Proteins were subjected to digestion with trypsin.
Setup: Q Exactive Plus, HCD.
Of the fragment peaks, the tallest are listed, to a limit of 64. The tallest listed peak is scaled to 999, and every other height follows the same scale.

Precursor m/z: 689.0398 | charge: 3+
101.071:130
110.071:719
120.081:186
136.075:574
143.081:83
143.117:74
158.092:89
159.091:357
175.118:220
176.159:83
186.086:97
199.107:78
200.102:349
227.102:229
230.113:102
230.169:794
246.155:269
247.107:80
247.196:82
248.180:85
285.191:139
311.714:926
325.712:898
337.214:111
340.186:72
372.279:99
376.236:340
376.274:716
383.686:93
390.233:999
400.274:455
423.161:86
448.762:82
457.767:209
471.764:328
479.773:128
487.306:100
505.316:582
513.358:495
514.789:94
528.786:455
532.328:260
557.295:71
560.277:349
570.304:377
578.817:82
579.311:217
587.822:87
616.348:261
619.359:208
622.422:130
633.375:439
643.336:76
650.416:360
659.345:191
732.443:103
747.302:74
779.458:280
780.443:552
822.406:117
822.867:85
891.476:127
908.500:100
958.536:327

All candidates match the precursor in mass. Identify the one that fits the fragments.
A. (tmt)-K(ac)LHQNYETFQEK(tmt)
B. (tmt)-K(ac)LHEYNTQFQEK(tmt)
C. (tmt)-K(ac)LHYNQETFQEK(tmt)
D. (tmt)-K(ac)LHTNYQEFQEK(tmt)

Choice B, (tmt)-K(ac)LHEYNTQFQEK(tmt).

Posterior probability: 90%
Assigned peaks:
y1: 376.274
y2: 505.316
y3: 633.375
y4: 780.443
y5: 908.500
b1: 400.274
b2: 513.358
b3: 650.416
b3(2+): 325.712
b4: 779.458
b4(2+): 390.233
b5(2+): 471.764
b6(2+): 528.786
b7(2+): 579.311
b8(2+): 643.336
y2-H2O: 487.306
y3-NH3: 616.348
y5-NH3: 891.476
b2-H2O(2+): 248.180
b7-H2O(2+): 570.304
a1: 372.279
a3: 622.422
int TQ: 230.113
Imm-Q: 101.071
Imm-H: 110.071
Imm-F: 120.081
Imm-Y: 136.075
Imm-K(ac): 143.117
intact tag: 230.169